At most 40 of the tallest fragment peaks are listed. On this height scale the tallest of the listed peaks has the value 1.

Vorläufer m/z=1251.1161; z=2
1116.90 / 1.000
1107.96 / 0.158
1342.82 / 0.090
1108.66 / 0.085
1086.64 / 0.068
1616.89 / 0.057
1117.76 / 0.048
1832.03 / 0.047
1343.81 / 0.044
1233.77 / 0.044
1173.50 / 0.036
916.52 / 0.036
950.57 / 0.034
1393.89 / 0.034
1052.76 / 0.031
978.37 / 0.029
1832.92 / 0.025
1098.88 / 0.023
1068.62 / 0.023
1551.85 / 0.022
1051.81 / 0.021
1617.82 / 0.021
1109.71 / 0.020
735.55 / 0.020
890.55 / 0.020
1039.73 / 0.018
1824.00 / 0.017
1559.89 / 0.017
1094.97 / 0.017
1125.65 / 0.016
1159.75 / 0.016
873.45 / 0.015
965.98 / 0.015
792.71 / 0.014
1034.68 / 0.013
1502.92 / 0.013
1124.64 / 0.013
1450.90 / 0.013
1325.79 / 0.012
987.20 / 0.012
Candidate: (+57.02)-VIPGFVSQGGC(+57.02)PHGTGTGGPGYTIK (strong, 85%)
Modified residues: carbamidomethylation on the N-terminus and carbamidomethylation on C11
Monoisotopic mass: 2500.2169 Da
Error: +0.3 ppm
Protein: Peptidyl-prolyl cis-trans isomerase B (ppiB, P35137)
Protein positions: 47-71
Neutral mass: 2500.218 Da
Order taken from the database: V1-I2, P3-V6, S7-Q8, G9-C11, P12-H13, G16-G18, P20-K25
Assignments: 735.55 -> y7, 916.52 -> y19²⁺, 950.57 -> y10, 1051.81 -> y11, 1107.96 -> y23-H2O²⁺, 1108.66 -> y12, 1109.71 -> y12 13C, 1116.90 -> y23²⁺, 1342.82 -> y14, 1343.81 -> y14 13C, 1393.89 -> b13, 1450.90 -> b14, 1551.85 -> b15, 1616.89 -> y17, 1617.82 -> y17 13C, 1824.00 -> b19, 1832.03 -> y19, 1832.92 -> y19 13C

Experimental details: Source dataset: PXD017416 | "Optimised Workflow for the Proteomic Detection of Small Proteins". The sample was taken from Bacillus subtilis subsp. subtilis str. 168. Cleavage enzyme: trypsin. The data were collected using CID fragmentation. Low-resolution MS/MS; allow 0.5 m/z on fragment masses.